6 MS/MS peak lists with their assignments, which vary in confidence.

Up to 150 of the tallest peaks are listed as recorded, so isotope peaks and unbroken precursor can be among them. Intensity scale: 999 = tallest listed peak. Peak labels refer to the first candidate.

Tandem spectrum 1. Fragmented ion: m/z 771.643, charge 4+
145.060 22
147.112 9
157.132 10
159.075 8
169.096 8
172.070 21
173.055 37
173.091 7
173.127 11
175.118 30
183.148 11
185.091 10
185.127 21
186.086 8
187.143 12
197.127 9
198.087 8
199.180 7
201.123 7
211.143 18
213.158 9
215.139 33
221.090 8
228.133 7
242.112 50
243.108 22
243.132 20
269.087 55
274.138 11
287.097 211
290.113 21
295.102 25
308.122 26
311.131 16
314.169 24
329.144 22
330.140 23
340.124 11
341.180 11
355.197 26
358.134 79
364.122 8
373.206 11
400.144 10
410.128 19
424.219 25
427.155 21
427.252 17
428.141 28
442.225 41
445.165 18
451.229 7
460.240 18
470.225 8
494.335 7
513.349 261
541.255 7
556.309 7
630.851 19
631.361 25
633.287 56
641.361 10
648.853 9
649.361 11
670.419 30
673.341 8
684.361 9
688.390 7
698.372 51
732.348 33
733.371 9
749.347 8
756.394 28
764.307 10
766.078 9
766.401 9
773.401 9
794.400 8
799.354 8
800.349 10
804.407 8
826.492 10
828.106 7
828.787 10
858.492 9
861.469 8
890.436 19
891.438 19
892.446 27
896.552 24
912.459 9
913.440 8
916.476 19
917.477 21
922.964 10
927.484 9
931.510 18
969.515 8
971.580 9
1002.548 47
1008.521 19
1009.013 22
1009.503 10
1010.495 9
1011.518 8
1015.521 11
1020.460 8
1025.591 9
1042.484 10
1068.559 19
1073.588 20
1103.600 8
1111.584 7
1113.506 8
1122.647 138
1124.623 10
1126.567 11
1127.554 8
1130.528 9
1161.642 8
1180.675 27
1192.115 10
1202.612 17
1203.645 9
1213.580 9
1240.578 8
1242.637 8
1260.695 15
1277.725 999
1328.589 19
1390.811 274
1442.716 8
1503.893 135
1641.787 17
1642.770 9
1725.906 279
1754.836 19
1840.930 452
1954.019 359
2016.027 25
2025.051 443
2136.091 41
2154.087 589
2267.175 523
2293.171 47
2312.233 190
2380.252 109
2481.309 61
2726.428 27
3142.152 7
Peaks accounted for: y1 +R 175.12; y4 +KPL 513.35; y10 1180.68; y11 +P 1277.73; y12 +L 1390.81; y13 +I 1503.89; y14 +C[+119.0041] 1725.91; y15 +D 1840.93; y16 +L 1954.02; y17 +A 2025.05; y18 +E 2154.09; y19 +L 2267.18; y19³⁺ 756.39; y20 +L 2380.25; y21 +T 2481.31; y24 +SGT 2726.43; b2 +DG 173.06; b3 +N 287.10; b4 +A 358.13; b5 +S 445.17; b12 1130.53; y11-NH3 1260.70; y11-NH3²⁺ 630.85; y15-NH3²⁺ 912.46; y18-H2O 2136.09; b3-H2O 269.09; b4-H2O 340.12; b5-H2O 427.16; b5-NH3 428.14; b9-H2O 799.35; b12-NH3 1113.51; a2 145.06; a4 330.14; internal-AL-CO 157.13; internal-AS 159.08; internal-GN 172.07; internal-LP-CO 183.15; internal-AL 185.13; internal-NA 186.09; internal-TL-CO 187.14; internal-TL-H2O 197.13; internal-LP 211.14; internal-TL 215.14; internal-GNA 243.11; internal-LE 243.13; internal-LEA 314.17; internal-DKP 341.18; internal-GTTL 373.21; internal-LLEA 427.25; internal-PTDK 442.23
Putative peptide: DGNASGTTLLEALDC[+119.0041]ILPPTRPTDKPLR
Estimated probability: 0.90
Competing matches: nothing close
Order not fixed by the main ion series: D1-G2, G6-T7, P19-D24, K25-L27

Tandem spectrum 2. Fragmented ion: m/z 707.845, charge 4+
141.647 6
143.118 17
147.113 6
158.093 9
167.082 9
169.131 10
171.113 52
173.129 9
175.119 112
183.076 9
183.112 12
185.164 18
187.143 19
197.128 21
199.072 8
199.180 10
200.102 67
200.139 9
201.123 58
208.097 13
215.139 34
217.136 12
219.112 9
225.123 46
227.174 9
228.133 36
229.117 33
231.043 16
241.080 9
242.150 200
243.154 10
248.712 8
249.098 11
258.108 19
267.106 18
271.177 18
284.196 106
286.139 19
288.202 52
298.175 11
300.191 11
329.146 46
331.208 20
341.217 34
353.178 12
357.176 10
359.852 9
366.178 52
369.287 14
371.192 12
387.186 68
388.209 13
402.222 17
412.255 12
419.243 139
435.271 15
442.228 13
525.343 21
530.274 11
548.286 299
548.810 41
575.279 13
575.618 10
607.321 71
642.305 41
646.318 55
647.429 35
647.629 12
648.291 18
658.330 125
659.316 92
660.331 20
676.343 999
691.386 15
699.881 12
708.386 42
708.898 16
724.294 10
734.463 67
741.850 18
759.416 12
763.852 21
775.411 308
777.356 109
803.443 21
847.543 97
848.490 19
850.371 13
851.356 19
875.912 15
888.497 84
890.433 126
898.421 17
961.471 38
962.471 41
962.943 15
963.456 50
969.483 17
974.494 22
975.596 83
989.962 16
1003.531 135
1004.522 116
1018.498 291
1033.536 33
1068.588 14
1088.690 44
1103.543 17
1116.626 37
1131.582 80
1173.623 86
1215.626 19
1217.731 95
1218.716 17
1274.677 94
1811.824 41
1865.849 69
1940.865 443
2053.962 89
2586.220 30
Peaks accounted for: y1 +R 175.12; y2 +I 288.20; y3 +M 419.24; y4 +E 548.29; y5 +Q 676.34; y6 +V 775.41; y6²⁺ 388.21; y7 +L 888.50; y8 +D 1003.53; y10 +GL 1173.62; y11 +T 1274.68; y13²⁺ +C[+305.0682]I 898.42; y14²⁺ +E 962.94; b2 +LQ 242.15; b3 +V 341.22; b5 +EH 607.32; b7 +PV 803.44; b7²⁺ 402.22; b9 +TE 1033.54; b15 1940.87; b16 +L 2053.96; y1-NH3 158.09; y2-NH3 271.18; y4-H2O 530.27; y5-H2O 658.33; y5-NH3 659.32; b2-NH3 225.12; internal-GL-CO 143.12; internal-GL 171.11; internal-VT-CO 173.13; internal-VT-H2O 183.11; internal-IT-CO 187.14; internal-PV 197.13; internal-QV-CO 200.14; internal-VT 201.12; internal-IT 215.14; internal-QV 228.13; internal-VE 229.12; internal-EH-H2O 249.10; internal-QE 258.11; internal-EH 267.11; internal-GLD 286.14; internal-PVT 298.18; internal-QVE 357.18; internal-VEH 366.18; internal-TGLD 387.19; b2+i 243.15
Putative peptide: LQVEHPVTEC[+305.0682]ITGLDLVQEMIR
Estimated probability: 0.90
Competing matches: nothing close
From protein: Propionyl-CoA carboxylase alpha chain, mitochondrial (PCCA, P05165); Order not fixed by the main ion series: L1-Q2, E4-H5, P6-V7, C10-I11, G13-L14

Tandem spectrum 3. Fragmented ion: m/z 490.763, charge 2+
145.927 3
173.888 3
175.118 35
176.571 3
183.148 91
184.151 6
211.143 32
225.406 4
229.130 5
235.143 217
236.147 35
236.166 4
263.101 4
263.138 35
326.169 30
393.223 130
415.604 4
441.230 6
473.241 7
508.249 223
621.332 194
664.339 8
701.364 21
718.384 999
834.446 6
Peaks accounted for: y1 +R 175.12; y3 +FA 393.22; y4 +D 508.25; y5 +L 621.33; y6 +P 718.38; y7²⁺ +Y 441.23; b2 +VY 263.14; y2-NH3 229.13; y6-NH3 701.36; a2 235.14; internal-PL-CO 183.15; internal-PL 211.14; internal-DF 263.10; internal-PLD 326.17; internal-PL-CO+i 184.15; a2+i 236.15
Putative peptide: VYPLDFAR
Estimated probability: 0.99
Competing matches: nothing close
Peptide ends: one end was not made by the enzyme; Order not fixed by the main ion series: F6-A7

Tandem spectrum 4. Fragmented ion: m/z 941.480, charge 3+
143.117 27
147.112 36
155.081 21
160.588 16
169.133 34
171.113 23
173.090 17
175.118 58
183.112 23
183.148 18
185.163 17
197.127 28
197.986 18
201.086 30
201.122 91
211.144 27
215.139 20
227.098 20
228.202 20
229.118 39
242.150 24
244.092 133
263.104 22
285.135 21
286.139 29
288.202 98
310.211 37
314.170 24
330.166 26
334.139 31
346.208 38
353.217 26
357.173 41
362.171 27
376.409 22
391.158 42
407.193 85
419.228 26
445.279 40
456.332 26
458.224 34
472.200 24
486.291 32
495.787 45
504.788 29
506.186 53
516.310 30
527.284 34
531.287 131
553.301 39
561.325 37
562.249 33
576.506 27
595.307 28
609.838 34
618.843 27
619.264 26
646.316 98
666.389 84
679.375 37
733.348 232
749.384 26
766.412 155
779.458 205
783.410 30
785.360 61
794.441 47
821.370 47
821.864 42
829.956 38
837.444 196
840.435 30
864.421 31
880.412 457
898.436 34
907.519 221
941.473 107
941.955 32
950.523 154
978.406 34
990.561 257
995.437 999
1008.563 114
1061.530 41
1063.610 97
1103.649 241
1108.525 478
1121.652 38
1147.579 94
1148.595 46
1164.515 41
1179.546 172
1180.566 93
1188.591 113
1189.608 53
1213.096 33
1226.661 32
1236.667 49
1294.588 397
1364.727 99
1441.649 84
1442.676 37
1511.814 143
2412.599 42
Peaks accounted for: y1 +K 147.11; y3 +QA 346.21; y4 +V 445.28; y5 +A 516.31; y6 +Y 679.38; y7 +S 766.41; y8 +A 837.44; y8²⁺ 419.23; y9 +L 950.52; y10 +L 1063.61; b2 +EA 201.09; b3 +I 314.17; b7 785.36; b8 +I 898.44; b9 +Y 1061.53; b10 +C 1164.52; y2-NH3 201.12; y7-NH3 749.38; a2 173.09
Putative peptide: EAILNDEIYCPPETAVLLASYAVQAK with an M+1 precursor
Estimated probability: 0.90
Competing matches: nothing close
From protein: Radixin (RDX, P35241); Order not fixed by the main ion series: E1-A2, L4-E7, P11-V16, Q24-A25

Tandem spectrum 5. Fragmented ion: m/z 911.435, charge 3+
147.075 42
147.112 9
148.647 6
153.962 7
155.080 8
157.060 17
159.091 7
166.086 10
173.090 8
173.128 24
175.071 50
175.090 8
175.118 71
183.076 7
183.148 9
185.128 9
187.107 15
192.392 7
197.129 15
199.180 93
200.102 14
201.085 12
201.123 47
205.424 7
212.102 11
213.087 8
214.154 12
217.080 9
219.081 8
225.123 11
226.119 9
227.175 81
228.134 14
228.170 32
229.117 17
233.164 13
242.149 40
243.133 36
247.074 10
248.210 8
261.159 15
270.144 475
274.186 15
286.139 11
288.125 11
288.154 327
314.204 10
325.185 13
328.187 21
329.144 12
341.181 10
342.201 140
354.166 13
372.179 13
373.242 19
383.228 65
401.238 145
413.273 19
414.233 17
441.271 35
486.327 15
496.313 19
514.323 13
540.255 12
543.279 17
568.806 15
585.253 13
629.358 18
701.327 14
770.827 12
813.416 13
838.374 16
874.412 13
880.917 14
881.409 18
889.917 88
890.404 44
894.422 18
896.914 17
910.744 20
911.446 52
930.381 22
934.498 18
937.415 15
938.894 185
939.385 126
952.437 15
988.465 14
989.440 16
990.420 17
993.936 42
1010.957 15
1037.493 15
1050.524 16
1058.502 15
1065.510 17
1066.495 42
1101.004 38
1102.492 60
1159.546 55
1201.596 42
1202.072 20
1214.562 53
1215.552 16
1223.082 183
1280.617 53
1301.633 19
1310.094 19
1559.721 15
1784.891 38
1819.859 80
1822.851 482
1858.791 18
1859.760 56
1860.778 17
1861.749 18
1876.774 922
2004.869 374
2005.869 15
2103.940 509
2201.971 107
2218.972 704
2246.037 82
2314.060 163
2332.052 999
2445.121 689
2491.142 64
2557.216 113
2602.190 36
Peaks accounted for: y1 +R 175.12; y2 +V 274.19; y16 1876.77; y16²⁺ 938.89; y17 +K 2004.87; y18 +V 2103.94; y19 +D 2218.97; y20 +L 2332.05; y21 +L 2445.12; y21²⁺ 1223.08; b2 +SS 175.07; b3 +I 288.15; b4 +L 401.24; b5 +L 514.32; y16-NH3 1859.76; y16-NH3²⁺ 930.38; y17-H2O²⁺ 993.94; y20-H2O 2314.06; y21-NH3²⁺ 1214.56; b2-H2O 157.06; b3-H2O 270.14; b4-H2O 383.23; b5-H2O 496.31; a2 147.08; a4 373.24; a5 486.33; internal-EA-CO 173.09; internal-SI-CO 173.13; internal-EA-H2O 183.08; internal-IL-CO 199.18; internal-AQ 200.10; internal-EA 201.09; internal-SI 201.12; internal-QL-CO 214.15; internal-TD 217.08; internal-M[+15.9949]A 219.08; internal-LE-H2O 225.12; internal-IL 227.18; internal-VK 228.17; internal-LD 229.12; internal-QL 242.15; internal-LE 243.13; internal-SIL 314.20; internal-LDV 328.19; internal-LLD 342.20; internal-LLDV 441.27; W immonium 159.09; y16-NH3+i 1860.78; y17+i 2005.87
Putative peptide: SSILLDVKPWD[-18.0106]DETDM[+15.9949]AQLEACVR
Estimated probability: 0.10
Competing matches: SSILLDVKPWDD[-18.0106]ETDM[+15.9949]AQLEACVR, probability 0.10; SSILLDVKPWDDETD[-18.0106]M[+15.9949]AQLEACVR, probability 0.05; SSILLDVKPWDDE[-18.0106]TDM[+15.9949]AQLEACVR, probability 0.05; none of these, probability 0.70
Too few site-determining ions to place the modification firmly.

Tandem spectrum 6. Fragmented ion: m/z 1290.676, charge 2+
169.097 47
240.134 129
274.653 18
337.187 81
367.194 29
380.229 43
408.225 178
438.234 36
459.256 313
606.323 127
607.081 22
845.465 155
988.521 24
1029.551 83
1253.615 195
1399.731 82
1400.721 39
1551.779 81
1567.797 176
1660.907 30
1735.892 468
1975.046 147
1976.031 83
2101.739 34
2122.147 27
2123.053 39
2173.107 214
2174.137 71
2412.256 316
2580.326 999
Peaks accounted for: y4 459.26; y10 1029.55; y13 +PSW 1399.73; y15 +PA 1567.80; y17 +PA 1735.89; y20 +PAA 1975.05; y22 +PT 2173.11; y25 +PAA 2412.26; b2 +PA 169.10; b4 +PA 337.19; b5 +A 408.23; b7 +PT 606.32; b10 +PAA 845.47; b17 1551.78; a5 380.23; internal-APA 240.13; internal-APTP 367.19; internal-PAAPT 438.23
Putative peptide: PAPAAPTPAAPAPAPSWPLSSSVPSQK
Estimated probability: 0.90
Competing matches: nothing close
From protein: Cellular tumor antigen p53 (TP53, P04637); Peptide ends: one end was not made by the enzyme; Order not fixed by the main ion series: P1-A2, P3-A4, P6-T7, P8-A10, P11-A12, P13-A14, P15-W17, P18-V23, P24-K27

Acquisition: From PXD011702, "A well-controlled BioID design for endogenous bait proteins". Organism(s): Homo sapiens. The digestion used trypsin. The instrument used was Q Exactive. The peak lists were processed by MaxQuant, which moves fragments of known charge to their 1+ m/z.